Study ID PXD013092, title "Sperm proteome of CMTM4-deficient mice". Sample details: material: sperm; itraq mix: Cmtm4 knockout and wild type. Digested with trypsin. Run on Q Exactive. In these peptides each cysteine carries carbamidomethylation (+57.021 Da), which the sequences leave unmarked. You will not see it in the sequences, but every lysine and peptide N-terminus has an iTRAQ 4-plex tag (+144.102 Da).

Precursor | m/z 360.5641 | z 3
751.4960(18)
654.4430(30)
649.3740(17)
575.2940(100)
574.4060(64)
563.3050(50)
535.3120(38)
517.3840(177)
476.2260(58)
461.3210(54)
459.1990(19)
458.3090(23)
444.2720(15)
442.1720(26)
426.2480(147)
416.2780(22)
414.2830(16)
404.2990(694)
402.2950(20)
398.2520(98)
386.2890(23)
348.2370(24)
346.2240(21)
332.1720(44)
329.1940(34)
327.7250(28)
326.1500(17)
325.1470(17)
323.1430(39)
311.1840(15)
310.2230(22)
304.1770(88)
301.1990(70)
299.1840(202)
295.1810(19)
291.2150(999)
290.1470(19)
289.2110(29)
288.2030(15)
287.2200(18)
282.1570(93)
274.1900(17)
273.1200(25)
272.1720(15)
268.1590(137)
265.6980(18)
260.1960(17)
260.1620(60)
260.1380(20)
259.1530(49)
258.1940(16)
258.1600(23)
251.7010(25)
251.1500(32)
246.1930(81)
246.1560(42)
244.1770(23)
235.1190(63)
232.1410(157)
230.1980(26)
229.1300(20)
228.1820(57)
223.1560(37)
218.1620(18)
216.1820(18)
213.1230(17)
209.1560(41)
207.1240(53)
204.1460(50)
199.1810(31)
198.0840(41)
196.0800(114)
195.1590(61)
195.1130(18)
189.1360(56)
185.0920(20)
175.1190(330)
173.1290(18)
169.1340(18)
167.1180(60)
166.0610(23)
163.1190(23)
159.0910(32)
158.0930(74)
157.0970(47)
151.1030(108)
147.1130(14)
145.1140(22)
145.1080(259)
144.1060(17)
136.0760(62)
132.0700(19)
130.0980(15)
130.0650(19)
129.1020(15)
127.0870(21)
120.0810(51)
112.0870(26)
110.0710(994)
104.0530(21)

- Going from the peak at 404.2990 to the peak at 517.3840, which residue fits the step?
  The observed gap, 113.0850, agrees with the residue mass of leucine or isoleucine (L/I), 113.0841.

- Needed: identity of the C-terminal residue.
  Lysine (K)

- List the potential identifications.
  SPPHLIK - fairly high, 85%; SPPHLLK - very low, 15%

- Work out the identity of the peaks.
  110.0710,imm(H)
145.1080,tag ion
167.1180,int PP-CO
195.1130,int PP
204.1460,a1
207.1240,int PH-CO
223.1560,int HL-CO
232.1410,b1
235.1190,int PH
251.1500,int HL
274.1900,y1-NH3
282.1570,b4^2
291.2150,y1
301.1990,a2
311.1840,b2-H2O
327.7250,y4^2
329.1940,b2
332.1720,int PPH
386.2890,y2-H2O
398.2520,a3
404.2990,y2
426.2480,b3
517.3840,y3
535.3120,a4
563.3050,b4
654.4430,y4
751.4960,y5